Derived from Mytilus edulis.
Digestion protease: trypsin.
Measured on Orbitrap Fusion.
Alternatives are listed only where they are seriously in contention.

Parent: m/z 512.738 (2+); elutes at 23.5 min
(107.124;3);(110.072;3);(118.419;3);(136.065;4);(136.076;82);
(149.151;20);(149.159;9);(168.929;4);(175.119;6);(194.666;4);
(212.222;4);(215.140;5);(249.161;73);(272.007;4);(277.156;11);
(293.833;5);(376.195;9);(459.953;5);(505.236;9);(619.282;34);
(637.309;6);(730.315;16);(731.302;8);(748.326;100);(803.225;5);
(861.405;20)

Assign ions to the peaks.
* 748.326 = y6+
* 136.076 = imm(Y)
* 249.161 = a2+
* 619.282 = y5+
* 861.405 = y7+
* 730.315 = y6-H2O+
* 277.156 = b2+
* 505.236 = y4+
* 376.195 = y3+
* 731.302 = y6-NH3+
* 175.119 = y1+

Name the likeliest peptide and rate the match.
YLENENSR
Probability correct: 99%
Close rivals: nothing close

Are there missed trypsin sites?
No site was missed.